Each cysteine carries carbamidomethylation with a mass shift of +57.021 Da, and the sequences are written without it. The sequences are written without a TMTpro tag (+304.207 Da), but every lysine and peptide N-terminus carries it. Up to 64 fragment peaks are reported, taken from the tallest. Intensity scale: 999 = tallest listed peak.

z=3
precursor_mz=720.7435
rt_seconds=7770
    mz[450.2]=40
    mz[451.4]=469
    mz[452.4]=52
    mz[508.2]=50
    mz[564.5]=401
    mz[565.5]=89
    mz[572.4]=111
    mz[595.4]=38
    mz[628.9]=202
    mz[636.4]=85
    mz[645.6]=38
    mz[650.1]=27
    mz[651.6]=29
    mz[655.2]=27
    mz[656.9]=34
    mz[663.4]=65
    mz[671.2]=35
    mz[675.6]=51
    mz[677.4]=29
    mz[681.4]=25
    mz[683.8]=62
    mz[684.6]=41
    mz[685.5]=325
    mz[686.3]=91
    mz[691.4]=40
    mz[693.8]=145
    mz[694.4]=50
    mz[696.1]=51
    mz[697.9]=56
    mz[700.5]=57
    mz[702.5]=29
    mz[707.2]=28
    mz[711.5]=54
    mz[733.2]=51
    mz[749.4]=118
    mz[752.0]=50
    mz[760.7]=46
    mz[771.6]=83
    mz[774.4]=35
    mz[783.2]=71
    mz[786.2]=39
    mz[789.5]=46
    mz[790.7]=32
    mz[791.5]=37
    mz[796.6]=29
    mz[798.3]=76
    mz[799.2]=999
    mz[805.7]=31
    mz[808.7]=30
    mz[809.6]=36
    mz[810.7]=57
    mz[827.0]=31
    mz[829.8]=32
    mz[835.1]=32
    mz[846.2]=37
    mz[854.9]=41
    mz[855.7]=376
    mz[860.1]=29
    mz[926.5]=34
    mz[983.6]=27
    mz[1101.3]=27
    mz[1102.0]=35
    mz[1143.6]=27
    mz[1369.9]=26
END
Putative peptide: QSSDYEELIQVLK (confidence 99%)
Mods: only the fixed ones
Formula: C84[13C]14H160N18[15N]4O31
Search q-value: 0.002
Protein: CDK5 regulatory subunit-associated protein 2 (CDK5RAP2, Q96SN8)
Organism: Homo sapiens
Measured neutral mass: 2159.209 Da
Order not fixed by the main ion series: Q1-E7
What each peak is: y1 at 451.4, y1 M+1 at 452.4, y2 at 564.5, y2 M+1 at 565.5, b7++ at 572.4, b8++ at 628.9, y3 at 663.4, b9++ at 685.5, b10++ at 749.4, y4 at 791.5, b11++ at 799.2, b12++ at 855.7, b7 at 1143.6, b9 at 1369.9

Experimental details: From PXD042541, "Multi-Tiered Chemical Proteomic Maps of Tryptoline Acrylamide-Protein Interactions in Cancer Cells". Species: Homo sapiens. Experimental condition: strain: Ramos; material: cells. The protein sample was treated with trypsin for digestion. The experiment used CID for fragmentation. Fragment m/z values are accurate only to about 0.5.